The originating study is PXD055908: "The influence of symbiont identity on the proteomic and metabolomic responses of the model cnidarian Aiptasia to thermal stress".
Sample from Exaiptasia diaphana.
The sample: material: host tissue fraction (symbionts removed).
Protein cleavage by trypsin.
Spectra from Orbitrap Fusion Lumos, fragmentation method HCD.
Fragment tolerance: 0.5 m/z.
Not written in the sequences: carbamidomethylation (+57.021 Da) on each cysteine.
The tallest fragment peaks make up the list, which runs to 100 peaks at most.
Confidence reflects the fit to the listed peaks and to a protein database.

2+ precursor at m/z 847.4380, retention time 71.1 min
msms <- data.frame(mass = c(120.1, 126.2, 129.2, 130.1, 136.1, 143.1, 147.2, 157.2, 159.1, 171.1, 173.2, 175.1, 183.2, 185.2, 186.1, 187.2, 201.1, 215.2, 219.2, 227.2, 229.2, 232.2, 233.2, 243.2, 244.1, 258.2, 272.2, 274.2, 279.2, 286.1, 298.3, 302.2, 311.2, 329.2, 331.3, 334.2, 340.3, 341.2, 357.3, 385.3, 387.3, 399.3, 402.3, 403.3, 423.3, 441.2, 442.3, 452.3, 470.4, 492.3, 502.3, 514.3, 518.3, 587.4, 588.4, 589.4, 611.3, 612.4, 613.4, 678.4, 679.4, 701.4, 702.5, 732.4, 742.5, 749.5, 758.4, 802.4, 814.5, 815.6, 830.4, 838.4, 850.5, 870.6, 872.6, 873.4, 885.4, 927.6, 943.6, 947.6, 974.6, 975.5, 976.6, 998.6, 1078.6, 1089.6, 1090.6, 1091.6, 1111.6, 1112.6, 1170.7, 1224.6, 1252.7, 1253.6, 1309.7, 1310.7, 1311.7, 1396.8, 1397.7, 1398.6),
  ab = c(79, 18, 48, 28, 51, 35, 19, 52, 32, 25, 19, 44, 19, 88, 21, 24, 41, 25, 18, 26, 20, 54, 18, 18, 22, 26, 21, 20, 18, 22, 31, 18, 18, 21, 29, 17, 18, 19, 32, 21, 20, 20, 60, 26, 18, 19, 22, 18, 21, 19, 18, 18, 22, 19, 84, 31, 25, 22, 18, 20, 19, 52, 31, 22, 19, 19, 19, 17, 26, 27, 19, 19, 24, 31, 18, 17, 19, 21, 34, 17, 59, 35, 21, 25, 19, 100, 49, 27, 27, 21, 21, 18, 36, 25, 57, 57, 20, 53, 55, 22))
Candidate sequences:
* LALSGYDCLLWAVGR [0.99]
Monoisotopic mass: 1692.8658 Da; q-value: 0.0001; From protein: Glutathione-disulfide reductase (A0A913X0Z9); Observed mass: 1692.861 Da
Fragment ions: immonium Y at 136.1, a2 at 157.2, immonium W at 159.1, y1 at 175.1, b2 at 185.2, y2-NH3 at 215.2, y2 at 232.2, b3 at 298.3, y3 at 331.3, a4 at 357.3, b4 at 385.3, y4 at 402.3, b5 at 442.3, b6-H2O at 587.4, y5 at 588.4, y5 iso1 at 589.4, y6 at 701.4, y6 iso1 at 702.5, y7 at 814.5, parent-H2O^2+ at 838.4, y8 at 974.6, y8 iso1 at 975.5, y9 at 1089.6, y9 iso1 at 1090.6, y10 at 1252.7, y10 iso1 at 1253.6, y11 at 1309.7, y11 iso1 at 1310.7, y12 at 1396.8, y12 iso1 at 1397.7